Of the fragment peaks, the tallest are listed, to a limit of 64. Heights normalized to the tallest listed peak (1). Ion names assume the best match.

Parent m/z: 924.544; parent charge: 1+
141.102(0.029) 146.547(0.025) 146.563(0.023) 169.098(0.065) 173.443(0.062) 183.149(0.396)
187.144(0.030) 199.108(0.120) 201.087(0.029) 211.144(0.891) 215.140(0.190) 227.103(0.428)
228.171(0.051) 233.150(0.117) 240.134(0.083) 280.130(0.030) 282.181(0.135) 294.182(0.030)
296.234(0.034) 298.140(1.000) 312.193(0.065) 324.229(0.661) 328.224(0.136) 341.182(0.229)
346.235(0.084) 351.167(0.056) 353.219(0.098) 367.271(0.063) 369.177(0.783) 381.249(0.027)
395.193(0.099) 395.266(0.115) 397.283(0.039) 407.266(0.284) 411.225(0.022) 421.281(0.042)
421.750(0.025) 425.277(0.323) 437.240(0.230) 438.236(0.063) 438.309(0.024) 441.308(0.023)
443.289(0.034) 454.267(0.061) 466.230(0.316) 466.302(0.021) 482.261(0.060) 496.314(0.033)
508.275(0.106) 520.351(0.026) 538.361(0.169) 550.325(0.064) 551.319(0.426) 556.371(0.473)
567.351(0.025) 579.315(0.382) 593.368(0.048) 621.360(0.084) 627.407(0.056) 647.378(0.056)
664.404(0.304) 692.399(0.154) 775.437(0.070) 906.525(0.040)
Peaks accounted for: [(233.15, "y2"), (346.24, "y3"), (556.37, "y5"), (627.41, "y6"), (227.10, "b2"), (298.14, "b3"), (369.18, "b4"), (466.23, "b5"), (579.32, "b6"), (692.40, "b7"), (215.14, "y2-H2O"), (328.22, "y3-H2O"), (441.31, "y4-H2O"), (538.36, "y5-H2O"), (351.17, "b4-H2O"), (775.44, "b8-H2O"), (199.11, "a2"), (341.18, "a4"), (438.24, "a5"), (551.32, "a6"), (664.40, "a7"), (906.53, "prec-H2O"), (141.10, "internal AP-CO"), (169.10, "internal AP"), (183.15, "internal PL-CO"), (201.09, "internal EA"), (211.14, "internal PL"), (240.13, "internal AAP"), (282.18, "internal APL"), (324.23, "internal PLL"), (353.22, "internal AAPL"), (395.27, "internal APLL"), (425.28, "internal PLLT")]
First choice: PEAAPLLTI, 99%
Modified residues: none; Chemical formula: C43H73N9O13; Theoretical neutral mass: 923.5328 Da; Share of listed intensity explained: 82%; Bond coverage: 6 of 8; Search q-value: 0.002; Organism: Homo sapiens; Observed mass: 923.537 Da

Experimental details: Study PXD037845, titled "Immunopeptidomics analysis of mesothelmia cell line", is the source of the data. Sample from Homo sapiens. No enzymatic digestion preceded the measurement of these peptides. Note that the instrument was Orbitrap Fusion.